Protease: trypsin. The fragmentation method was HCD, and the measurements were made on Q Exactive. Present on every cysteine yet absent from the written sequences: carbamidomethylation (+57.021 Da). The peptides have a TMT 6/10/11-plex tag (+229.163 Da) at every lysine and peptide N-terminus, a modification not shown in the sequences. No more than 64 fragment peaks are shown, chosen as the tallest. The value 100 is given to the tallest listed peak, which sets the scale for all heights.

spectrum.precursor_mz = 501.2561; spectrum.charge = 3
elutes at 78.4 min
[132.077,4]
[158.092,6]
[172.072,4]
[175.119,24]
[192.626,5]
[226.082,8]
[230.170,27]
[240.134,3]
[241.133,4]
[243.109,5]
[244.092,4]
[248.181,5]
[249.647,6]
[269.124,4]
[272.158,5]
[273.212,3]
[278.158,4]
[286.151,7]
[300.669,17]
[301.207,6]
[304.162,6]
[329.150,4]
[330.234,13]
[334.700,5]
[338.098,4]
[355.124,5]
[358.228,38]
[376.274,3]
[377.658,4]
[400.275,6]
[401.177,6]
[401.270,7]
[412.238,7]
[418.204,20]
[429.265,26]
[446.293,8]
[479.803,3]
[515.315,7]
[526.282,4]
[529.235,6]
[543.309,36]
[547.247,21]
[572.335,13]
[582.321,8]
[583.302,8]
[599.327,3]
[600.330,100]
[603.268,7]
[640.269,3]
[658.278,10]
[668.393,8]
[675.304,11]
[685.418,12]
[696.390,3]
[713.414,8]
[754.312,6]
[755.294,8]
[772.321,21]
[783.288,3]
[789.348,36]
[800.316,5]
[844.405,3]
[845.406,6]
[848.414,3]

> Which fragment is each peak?
y1: 175.119
y2: 304.162
y3: 418.204
y4: 547.247
y5: 675.304
y6: 789.348
b1: 358.228
b2: 429.265
b3: 543.309
b4: 600.330
b5: 713.414
y1-NH3: 158.092
y2-H2O: 286.151
y3-NH3: 401.177
y4-H2O: 529.235
y5-NH3: 658.278
y5-H2O(2+): 329.150
y6-NH3: 772.321
b2-NH3: 412.238
b3-NH3: 526.282
b4-H2O: 582.321
b4-NH3: 583.302
b5-NH3: 696.390
a1: 330.234
a2: 401.270
a3: 515.315
a4: 572.335
a5: 685.418
int(NG): 172.072
int(EN-H2O): 226.082
int(NQ): 243.109
int(EN): 244.092
whole tag: 230.170

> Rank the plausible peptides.
  QANGLNQENER: confident, 99%

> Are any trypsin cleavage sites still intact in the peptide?
No site was missed.

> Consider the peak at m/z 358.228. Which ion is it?
The signal at m/z 358.228 is annotated b1: the first residue (Q), charge 1+.

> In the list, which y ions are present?
y1, y2, y3, y4, y5 and y6.

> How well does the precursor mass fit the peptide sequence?
The calculated value is m/z 501.2567, and the resulting error is -1.3 ppm.